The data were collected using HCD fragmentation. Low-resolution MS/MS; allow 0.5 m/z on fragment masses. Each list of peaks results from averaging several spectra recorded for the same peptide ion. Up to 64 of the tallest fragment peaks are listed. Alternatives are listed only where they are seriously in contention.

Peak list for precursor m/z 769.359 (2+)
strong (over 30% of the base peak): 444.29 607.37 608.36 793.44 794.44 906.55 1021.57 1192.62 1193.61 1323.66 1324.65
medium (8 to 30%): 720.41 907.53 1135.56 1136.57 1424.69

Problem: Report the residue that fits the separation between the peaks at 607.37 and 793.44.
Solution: Measured gap 186.07 versus residue mass 186.08: a match to tryptophan (W).

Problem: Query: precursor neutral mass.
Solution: Result 1536.703 Da; calc: (m/z − 1.00728) × 2.

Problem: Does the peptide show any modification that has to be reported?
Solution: Nope.

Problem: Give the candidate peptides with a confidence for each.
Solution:
  ITMGNDLWYGPDR, 99%

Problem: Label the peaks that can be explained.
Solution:
y_4	444.29
y_5	607.37
y_5 M+1	608.36
y_6	793.44
y_6 M+1	794.44
y_7	906.55
y_7 M+1	907.53
y_8	1021.57
y_9	1135.56
y_9 M+1	1136.57
y_10	1192.62
y_10 M+1	1193.61
y_11	1323.66
y_11 M+1	1324.65
y_12	1424.69

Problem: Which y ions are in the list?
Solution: y4, y5, y6, y7, y8, y9, y10, y11 and y12.

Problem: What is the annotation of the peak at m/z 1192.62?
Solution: m/z 1192.62 is assigned as y_10, that is, the last 10 residues (GNDLWYGPDR), charge 1+.